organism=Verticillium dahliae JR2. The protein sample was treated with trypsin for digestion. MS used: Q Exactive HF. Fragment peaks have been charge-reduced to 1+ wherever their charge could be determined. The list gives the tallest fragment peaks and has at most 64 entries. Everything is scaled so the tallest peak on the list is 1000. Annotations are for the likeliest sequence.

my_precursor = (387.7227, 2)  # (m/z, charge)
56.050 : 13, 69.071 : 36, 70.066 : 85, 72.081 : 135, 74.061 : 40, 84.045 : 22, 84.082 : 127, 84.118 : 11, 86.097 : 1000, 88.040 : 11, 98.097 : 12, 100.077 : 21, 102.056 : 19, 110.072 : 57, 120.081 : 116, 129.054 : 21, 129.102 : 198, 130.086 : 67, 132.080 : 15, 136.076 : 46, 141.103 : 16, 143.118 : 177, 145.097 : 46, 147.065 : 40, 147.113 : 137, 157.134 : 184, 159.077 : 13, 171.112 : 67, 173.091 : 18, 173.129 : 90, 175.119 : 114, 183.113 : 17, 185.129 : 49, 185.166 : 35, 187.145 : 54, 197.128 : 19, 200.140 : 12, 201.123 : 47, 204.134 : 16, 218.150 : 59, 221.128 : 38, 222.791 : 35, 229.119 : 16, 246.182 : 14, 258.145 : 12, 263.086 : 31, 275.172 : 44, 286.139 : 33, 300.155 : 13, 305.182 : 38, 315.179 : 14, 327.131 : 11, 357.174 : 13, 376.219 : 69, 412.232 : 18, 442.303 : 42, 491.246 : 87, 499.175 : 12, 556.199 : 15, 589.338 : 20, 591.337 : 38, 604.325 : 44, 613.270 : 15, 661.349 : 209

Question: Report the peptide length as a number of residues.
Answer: Residues: 8.

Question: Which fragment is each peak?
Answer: [(84.082, "imm(K-NH3)"), (86.097, "imm(L/I)"), (88.040, "imm(D)"), (129.102, "y1-H2O"), (130.086, "y1-NH3"), (143.118, "a2"), (147.113, "y1"), (159.077, "internal AS"), (171.112, "b2"), (200.140, "y2-H2O"), (201.123, "y2-NH3"), (218.150, "y2"), (229.119, "internal ID"), (286.139, "internal GID"), (300.155, "internal IDA"), (305.182, "y3"), (357.174, "internal GIDA"), (376.219, "y4"), (491.246, "y5"), (604.325, "y6"), (661.349, "y7")]

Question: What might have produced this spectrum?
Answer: IGIDASAK, almost certain, 99%

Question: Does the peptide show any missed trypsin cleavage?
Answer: There are none.

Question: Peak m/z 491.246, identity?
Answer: The peak at m/z 491.246 is y5: the last 5 residues (DASAK), charge 1+.